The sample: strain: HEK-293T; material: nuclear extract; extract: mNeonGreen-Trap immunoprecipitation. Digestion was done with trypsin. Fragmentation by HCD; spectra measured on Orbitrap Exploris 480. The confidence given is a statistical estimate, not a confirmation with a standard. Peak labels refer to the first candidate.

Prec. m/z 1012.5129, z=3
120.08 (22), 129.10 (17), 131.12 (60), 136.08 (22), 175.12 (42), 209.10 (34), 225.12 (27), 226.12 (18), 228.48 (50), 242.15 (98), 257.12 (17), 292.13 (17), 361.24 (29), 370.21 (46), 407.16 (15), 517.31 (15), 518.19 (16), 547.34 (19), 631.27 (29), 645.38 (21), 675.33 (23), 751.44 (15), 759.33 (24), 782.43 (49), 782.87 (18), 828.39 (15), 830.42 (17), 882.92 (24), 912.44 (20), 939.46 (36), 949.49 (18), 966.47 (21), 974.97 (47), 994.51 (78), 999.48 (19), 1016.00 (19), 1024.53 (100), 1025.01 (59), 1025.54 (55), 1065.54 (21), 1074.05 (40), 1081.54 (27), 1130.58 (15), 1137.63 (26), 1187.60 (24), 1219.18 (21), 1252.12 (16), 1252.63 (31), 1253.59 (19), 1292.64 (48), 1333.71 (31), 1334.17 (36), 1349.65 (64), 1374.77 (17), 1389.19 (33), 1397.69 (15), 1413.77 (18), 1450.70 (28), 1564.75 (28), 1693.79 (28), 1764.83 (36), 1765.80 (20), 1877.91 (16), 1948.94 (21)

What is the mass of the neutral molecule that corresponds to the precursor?
Neutral mass = 3 × (m/z − 1.00728) = 3034.517 Da.

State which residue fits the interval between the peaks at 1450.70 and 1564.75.
The gap comes to 114.05. The residue that fits is asparagine (N), residue mass 114.04.

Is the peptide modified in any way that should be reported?
No, nothing to report.

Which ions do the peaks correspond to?
y19(2+)	1024.53
b2	242.15
y8	994.51
y12	1349.65
y6	782.43
y11	1292.64
y18(2+)	974.97
b3	370.21
y1	175.12
y20(2+)	1074.05
y17(2+)	939.46
y16	1764.83
y25-NH3(2+)	1389.19
y23(2+) 13C	1252.63
y15	1693.79
y13	1450.70
y14	1564.75
y9	1081.54
b2-NH3	225.12
y16(2+)	882.92
y22(2+)	1187.60
b6-NH3	759.33
y12(2+)	675.33
immonium Y	136.08
y20-NH3(2+)	1065.54
y18	1948.94
y18-NH3(2+)	966.47
y5	645.38
y19-NH3(2+)	1016.00
y14(2+)	782.87
internal-QY	292.13
internal-QQ	257.12
y23(2+)	1252.12
y17	1877.91
y25(2+)	1397.69
y21(2+)	1130.58
y4	517.31
internal-YEN	407.16

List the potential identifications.
LQQYENLVVALAENTGPNSPDHQQLTR, 99%

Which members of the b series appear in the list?
b2 and b3.